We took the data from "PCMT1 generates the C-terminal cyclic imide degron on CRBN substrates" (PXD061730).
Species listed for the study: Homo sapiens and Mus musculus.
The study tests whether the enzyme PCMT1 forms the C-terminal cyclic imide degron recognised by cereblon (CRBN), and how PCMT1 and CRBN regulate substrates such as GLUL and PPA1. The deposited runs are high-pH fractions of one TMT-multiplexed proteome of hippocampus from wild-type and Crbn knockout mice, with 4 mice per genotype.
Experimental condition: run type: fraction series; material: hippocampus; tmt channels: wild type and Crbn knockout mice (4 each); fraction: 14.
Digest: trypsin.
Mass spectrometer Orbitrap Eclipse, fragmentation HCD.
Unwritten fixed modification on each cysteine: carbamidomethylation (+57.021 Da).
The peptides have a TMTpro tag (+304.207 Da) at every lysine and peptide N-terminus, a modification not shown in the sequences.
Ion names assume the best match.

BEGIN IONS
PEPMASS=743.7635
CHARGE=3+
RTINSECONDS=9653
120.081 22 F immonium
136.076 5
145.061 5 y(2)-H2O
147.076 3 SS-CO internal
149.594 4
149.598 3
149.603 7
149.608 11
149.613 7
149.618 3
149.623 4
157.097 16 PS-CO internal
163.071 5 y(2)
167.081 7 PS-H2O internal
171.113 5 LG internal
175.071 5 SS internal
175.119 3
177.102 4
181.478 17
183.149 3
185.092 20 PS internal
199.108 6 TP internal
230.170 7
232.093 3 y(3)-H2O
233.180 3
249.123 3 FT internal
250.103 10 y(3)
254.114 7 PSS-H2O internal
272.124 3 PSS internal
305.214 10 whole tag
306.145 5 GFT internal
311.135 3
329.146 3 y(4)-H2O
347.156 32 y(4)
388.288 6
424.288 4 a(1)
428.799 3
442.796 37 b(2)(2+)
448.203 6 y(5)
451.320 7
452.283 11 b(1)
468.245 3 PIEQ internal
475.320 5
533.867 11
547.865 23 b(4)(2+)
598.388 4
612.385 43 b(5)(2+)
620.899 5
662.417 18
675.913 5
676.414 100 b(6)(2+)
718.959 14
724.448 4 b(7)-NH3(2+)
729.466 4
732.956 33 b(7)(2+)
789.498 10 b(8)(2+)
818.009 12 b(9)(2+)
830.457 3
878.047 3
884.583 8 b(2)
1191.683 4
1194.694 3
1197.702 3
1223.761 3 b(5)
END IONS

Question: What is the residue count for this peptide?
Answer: It has 15 residues.

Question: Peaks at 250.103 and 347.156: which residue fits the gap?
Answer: Difference 97.053, in line with proline (P) (residue mass 97.053).

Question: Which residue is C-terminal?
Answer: Glycine, G.

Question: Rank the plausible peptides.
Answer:
1. FKPIEQLLGFTPSSG	99%

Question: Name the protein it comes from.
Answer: Anaphase-promoting complex subunit 16 (ANAPC16, Q96DE5, Homo sapiens), residues 96 to 110 (not unique: other genes encoding it, 1).

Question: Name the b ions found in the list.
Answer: b1, b2, b4, b5, b6, b7, b8 and b9.

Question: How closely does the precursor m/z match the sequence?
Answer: The m/z calculates to 743.7640, so the error is -0.7 ppm.

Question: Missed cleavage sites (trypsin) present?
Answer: None.